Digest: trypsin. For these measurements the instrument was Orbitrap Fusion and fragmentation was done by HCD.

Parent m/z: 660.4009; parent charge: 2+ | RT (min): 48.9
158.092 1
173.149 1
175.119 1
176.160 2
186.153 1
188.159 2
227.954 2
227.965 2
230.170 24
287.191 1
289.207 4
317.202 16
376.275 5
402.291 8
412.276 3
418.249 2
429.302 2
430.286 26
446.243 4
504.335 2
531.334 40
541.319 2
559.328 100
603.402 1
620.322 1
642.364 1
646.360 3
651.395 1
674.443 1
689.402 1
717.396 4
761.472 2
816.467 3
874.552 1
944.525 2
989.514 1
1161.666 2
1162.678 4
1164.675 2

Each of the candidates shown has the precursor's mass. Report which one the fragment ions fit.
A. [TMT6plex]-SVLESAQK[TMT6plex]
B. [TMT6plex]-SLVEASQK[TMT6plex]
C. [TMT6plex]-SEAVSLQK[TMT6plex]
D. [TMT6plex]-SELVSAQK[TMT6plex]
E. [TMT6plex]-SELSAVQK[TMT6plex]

Choice E ([TMT6plex]-SELSAVQK[TMT6plex]). Matched b and y ions stand at 5 for A, 6 for B, 7 for C, 9 for D and 13 for E.

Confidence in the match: very high, 99%
Marked peaks:
- whole tag, 230.170
- a1, 289.207
- b1, 317.202
- y1, 376.275
- a2, 418.249
- b2, 446.243
- y2, 504.335
- a3, 531.334
- b3-H2O, 541.319
- b3, 559.328
- y3, 603.402
- b4, 646.360
- p-H2O++, 651.395
- y4, 674.443
- a5, 689.402
- b5, 717.396
- y5, 761.472
- b6, 816.467
- y6, 874.552
- b7, 944.525